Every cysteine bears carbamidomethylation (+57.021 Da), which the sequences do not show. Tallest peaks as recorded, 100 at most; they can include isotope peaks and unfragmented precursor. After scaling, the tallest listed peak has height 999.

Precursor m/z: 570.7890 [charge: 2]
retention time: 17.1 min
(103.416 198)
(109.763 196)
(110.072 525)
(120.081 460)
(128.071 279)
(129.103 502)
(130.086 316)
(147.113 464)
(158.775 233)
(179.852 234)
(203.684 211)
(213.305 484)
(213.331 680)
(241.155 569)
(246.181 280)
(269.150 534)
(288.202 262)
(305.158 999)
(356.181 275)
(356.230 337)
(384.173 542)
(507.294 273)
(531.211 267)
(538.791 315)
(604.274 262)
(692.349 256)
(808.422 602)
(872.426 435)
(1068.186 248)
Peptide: [Delta:H(2)C(2)]-IEDM[Oxidation]HVQVK (good)
Modified residues: an acetaldehyde adduct on the N-terminus and oxidation on M4 | Calculated mass: 1139.5645 Da | Precursor error: -0.9 ppm | Share of listed intensity explained: 50% | Cleavages seen: 5 of 8 | Observed mass: 1139.563 Da | Order not shown by the fragments: I1-E2, H5-Q7
Fragment matches: 241.155 a(2), 384.173 b(3), 269.150 b(2), 110.072 immonium H, 129.103 y(1)-H2O, 147.113 y(1), 872.426 y(7), 356.230 y(3)-H2O, 130.086 y(1)-NH3, 538.791 parent-CH4SO^2, 246.181 y(2), 356.181 a(3), 531.211 b(4), 604.274 b(5)-CH4SO

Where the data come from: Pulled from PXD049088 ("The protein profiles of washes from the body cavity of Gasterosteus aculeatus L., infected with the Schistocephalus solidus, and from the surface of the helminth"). Species listed for the study: Gasterosteus aculeatus and Schistocephalus solidus. Sample conditions: setting: wild-caught, freshwater lake. Enzymatic digestion was performed using trypsin. Instrument used: Q Exactive HF-X.